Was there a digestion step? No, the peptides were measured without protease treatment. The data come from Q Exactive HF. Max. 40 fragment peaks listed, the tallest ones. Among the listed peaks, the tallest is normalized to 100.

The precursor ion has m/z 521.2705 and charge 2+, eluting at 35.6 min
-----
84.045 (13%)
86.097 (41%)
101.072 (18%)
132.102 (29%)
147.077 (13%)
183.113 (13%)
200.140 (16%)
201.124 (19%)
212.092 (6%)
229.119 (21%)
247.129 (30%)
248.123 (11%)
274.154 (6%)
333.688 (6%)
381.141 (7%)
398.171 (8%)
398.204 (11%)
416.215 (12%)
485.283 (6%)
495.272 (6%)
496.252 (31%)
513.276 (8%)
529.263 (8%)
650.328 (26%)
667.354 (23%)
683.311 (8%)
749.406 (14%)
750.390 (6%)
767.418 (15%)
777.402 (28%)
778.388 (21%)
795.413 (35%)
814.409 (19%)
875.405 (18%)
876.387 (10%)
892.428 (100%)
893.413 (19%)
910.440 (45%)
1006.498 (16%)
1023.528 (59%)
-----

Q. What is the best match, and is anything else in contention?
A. QVREPGQDL (high)

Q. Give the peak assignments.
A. 84.045 -> E-H2O immonium, 86.097 -> L/I immonium, 101.072 -> a1, 132.102 -> y1, 200.140 -> a2, 229.119 -> y2-H2O, 247.129 -> y2, 398.171 -> internal-PGQD, 485.283 -> a4, 495.272 -> b4-H2O, 496.252 -> b4-NH3, 513.276 -> b4, 529.263 -> y5, 650.328 -> b6-NH3, 667.354 -> b6, 767.418 -> a7, 777.402 -> b7-H2O, 778.388 -> b7-NH3, 795.413 -> b7, 814.409 -> y7, 892.428 -> b8-H2O, 893.413 -> b8-NH3, 910.440 -> b8